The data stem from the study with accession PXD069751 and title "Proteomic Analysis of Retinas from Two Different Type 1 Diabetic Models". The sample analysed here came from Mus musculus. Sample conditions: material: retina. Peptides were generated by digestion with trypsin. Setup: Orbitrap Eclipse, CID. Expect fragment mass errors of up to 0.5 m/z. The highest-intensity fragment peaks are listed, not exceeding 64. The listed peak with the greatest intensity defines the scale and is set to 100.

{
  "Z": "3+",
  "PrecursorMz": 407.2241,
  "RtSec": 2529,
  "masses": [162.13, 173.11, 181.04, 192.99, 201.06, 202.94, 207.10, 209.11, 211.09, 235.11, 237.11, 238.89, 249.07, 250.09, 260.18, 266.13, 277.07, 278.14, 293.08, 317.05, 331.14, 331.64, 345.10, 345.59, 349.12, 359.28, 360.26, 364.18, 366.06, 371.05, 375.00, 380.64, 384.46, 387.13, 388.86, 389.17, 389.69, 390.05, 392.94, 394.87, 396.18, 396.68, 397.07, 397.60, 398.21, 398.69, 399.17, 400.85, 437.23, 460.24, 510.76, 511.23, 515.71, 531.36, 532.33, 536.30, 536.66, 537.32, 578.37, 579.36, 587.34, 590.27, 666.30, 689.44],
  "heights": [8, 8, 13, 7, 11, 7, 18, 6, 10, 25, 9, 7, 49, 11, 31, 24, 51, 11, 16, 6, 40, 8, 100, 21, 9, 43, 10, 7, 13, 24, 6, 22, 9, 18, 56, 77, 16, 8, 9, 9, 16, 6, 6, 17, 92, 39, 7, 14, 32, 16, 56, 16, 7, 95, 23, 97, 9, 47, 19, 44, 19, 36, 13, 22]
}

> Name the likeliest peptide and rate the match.
- YSLEPVAAELK, 0.99

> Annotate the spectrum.
260.18 is y2; 266.13 is y5 2+; 345.10 is b6 2+; 380.64 is b7 2+; 389.17 is y3; 460.24 is y4; 531.36 is y5; 532.33 is y5 M+1; 590.27 is b5; 689.44 is b6

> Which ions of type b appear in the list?
b5, b6 and b7.